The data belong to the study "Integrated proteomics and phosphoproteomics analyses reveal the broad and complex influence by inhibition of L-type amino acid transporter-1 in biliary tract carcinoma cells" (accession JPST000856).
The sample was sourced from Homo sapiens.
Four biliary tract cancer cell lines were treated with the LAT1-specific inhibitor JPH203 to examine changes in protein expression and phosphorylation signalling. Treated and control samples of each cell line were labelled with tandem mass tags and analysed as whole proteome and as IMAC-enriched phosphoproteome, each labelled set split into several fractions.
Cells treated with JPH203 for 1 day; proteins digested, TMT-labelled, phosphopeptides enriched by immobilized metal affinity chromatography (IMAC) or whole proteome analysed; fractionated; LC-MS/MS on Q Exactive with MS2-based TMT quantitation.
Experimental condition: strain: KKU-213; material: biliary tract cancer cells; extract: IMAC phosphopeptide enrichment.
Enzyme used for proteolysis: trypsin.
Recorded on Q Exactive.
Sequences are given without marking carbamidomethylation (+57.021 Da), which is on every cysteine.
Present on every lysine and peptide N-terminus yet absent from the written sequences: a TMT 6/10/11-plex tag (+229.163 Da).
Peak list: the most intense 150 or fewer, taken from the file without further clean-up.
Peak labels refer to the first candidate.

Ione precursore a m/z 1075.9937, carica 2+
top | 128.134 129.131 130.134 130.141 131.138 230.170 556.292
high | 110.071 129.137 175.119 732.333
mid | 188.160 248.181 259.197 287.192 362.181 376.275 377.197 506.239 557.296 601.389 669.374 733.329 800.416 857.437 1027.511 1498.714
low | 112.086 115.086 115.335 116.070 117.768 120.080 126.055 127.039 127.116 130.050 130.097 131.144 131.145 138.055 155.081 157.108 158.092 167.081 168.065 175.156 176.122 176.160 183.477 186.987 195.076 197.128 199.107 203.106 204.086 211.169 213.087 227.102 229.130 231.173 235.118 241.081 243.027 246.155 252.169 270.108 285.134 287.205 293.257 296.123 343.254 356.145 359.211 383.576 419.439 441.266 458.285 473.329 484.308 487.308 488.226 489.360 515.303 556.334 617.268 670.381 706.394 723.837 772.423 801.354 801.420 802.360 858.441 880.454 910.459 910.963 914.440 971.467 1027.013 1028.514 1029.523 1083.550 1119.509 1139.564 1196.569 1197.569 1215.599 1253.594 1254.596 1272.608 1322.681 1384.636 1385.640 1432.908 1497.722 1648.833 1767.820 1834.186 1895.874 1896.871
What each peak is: immonium R-NH3 112.086, tag reporter 128.134, tag reporter 129.131, tag reporter 129.137, tag reporter 130.134, tag reporter 130.141, tag reporter 131.138, tag reporter 131.144, tag reporter 131.145, y1-H2O 157.108, y1-NH3 158.092, y1 175.119, y1 isotope 176.122, y2-NH3 229.130, whole tag 230.170, whole tag isotope 231.173, y2 246.155, a1 259.197, int PGD 270.108, b1 287.192, int PEE 356.145, y3 377.197, b3 441.266, y4-H2O 488.226, y4 506.239, b4 556.292, b4 isotope 557.296, y5-H2O 617.268, b5 669.374, b5 isotope 670.381, y6 732.333, a6 772.423, b6 800.416, y7-H3PO4 801.354, b6 isotope 801.420, y7-H3PO4 isotope 802.360, b7 857.437, b7 isotope 858.441, y8-H3PO4 914.440, y9-H3PO4 971.467, prec-H3PO4++ 1027.013, b10 1139.564, y11-H3PO4 1196.569, y11-H3PO4 isotope 1197.569, y12-H3PO4 1253.594, y13-H3PO4 1384.636, y13-H3PO4 isotope 1385.640, y14-H3PO4 1497.722, y14-H3PO4 isotope 1498.714
Peptide call: GPGDLMGPQGLS[Phospho]PEEMAR, probability 99%
Chemical formula: C84[13C]4H145N23[15N]O32PS2; Monoisotopic mass: 2149.9740 Da; Precursor mass error: -0.6 ppm; Matched intensity: 69%; Cleavages seen: 12 of 17; Neutral mass: 2149.973 Da; Order not fixed by the main ion series: P2-G3, P8-G10, L11-S12, P13-E14